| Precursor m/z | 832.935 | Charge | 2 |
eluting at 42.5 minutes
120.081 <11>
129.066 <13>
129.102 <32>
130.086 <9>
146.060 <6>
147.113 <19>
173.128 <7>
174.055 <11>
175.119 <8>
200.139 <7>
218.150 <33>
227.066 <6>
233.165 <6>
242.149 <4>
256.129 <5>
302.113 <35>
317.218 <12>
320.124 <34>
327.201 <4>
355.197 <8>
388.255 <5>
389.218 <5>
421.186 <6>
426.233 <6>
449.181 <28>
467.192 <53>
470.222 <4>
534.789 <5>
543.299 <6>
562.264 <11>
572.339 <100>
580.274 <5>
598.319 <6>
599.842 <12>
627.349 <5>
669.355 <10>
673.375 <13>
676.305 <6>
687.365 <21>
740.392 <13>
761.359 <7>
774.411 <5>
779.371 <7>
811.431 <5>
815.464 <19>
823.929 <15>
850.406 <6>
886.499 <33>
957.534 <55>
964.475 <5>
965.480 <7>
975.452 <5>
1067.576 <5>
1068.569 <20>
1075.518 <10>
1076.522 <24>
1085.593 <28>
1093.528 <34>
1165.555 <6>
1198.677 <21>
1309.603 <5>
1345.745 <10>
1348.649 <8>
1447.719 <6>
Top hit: EW[+3.9949]FLQAAKDPSAVAK
Reliability: fairly high, 90%
Mods: oxidation to kynurenine on W2
Calculated mass: 1663.8570 Da
Matched intensity: 83%
From protein: Glucose-6-phosphate isomerase (GPI, P06744)
Organism: Homo sapiens
Measured neutral mass: 1663.855 Da
What each peak is:
imm. F 120.08
y1-H2O 129.10
y1-NH3 130.09
y1 147.11
y2-H2O 200.14
y2 218.15
int(LQ) 242.15
int(PSA) 256.13
b2-H2O 302.11
y3 317.22
b2 320.12
int(PSAV) 355.20
y4 388.26
int(FLQ) 389.22
int(PSAVA) 426.23
b3-H2O 449.18
b3 467.19
y11-NH3^2+ 534.79
y11^2+ 543.30
b4-H2O 562.26
y6 572.34
b4 580.27
y12^2+ 599.84
y7-H2O 669.36
y13^2+ 673.38
y7 687.37
b6-H2O 761.36
b6 779.37
y8 815.46
parent-H2O^2+ 823.93
b7 850.41
y9 886.50
y10 957.53
y11-H2O 1067.58
y11-NH3 1068.57
b9-H2O 1075.52
y11 1085.59
b9 1093.53
y12 1198.68
y13 1345.75
b12 1348.65
b13 1447.72

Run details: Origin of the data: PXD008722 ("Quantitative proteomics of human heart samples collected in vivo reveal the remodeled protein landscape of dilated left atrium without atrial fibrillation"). Taxonomy: Homo sapiens. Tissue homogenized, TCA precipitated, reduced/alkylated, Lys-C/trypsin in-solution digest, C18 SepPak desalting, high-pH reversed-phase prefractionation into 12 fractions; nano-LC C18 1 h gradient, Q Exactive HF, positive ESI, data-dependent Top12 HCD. The sample: material: right atrium biopsy; clinical group: mitral valve regurgitation; fraction: 1. Proteins were subjected to digestion with trypsin. Precursor fragmentation: HCD.